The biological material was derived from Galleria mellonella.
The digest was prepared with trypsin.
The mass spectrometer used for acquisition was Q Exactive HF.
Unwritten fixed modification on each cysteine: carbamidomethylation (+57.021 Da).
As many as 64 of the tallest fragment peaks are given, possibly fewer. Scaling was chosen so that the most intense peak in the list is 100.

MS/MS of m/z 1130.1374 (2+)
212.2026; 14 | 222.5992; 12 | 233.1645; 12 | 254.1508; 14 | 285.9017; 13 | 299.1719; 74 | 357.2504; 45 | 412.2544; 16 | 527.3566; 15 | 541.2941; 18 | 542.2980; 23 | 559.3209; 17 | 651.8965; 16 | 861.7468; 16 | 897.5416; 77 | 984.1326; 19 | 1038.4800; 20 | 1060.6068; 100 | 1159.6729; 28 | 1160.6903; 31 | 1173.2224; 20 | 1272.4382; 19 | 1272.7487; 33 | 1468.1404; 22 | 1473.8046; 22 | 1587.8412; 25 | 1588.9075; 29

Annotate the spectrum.
m/z 357.25: y3 +PLK
m/z 527.36: y5 +GL
m/z 897.54: y9
m/z 1060.61: y10 +Y
m/z 1159.67: y11 +V
m/z 1272.75: y12 +L
m/z 299.17: b3 +ANL
m/z 412.25: b4 +L
m/z 559.32: b5 +F
m/z 542.30: b5-NH3

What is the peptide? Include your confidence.
ANLLFLDAELVYPTATGLPLK
Conf.: 99%
Next best: none close

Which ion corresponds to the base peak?
It is y10 at m/z 1060.6068: the last 10 residues (YPTATGLPLK), charge 1+.

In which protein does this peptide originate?
Apolipophorin isoform X1 (LOC113521068, A0A6J1X726), residues 790 to 810.

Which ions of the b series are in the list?
b3, b4 and b5.

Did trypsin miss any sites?
None were missed.